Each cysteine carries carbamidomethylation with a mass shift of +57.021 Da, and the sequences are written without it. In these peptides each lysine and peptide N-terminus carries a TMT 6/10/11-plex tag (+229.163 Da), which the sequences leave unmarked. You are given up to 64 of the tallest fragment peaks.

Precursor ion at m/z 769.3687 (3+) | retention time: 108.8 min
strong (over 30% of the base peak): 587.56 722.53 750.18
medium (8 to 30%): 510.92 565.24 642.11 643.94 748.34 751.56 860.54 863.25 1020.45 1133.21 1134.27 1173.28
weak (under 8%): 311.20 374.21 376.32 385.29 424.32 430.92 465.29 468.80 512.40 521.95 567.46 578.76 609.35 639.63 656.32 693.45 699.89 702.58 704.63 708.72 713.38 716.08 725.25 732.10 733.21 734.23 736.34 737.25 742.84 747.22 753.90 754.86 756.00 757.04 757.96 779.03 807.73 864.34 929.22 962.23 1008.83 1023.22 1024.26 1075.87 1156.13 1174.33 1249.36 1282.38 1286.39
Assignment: ATGQCLCLPNVIGQN(deam)CDR
How sure: probable, 95%
Chemical formula: C90[13C]4H157N28[15N]O32S3
Backbone bonds with an ion: 7 of 17
Protein: Laminin subunit beta-1 (LAMB1, P07942)
Observed mass: 2305.084 Da
Ions assigned:
b7²⁺: 510.92
y4: 565.24
y10²⁺: 587.56
y11²⁺: 643.94
b11²⁺: 722.53
y6-NH3: 733.21
y6-NH3 13C: 734.23
b5: 747.22
y6: 750.18
b12²⁺: 779.03
y14²⁺ or b6: 860.54
y7: 863.25
y7 13C: 864.34
y8: 962.23
b7: 1020.45
b8: 1133.21
b8 13C: 1134.27
y10: 1173.28
y10 13C: 1174.33

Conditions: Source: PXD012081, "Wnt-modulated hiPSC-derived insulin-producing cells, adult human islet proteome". Organism(s): Homo sapiens. Conditions of this sample: run type: fraction series; material: hiPSC-derived pancreatic endocrine cells and adult pancreatic islets (mixed in TMT pool); extract: basic pH reversed-phase peptide fraction. Proteins were proteolysed with trypsin. Run on Orbitrap Fusion, fragmented with CID. The fragment scans are low resolution (about ±0.5 m/z).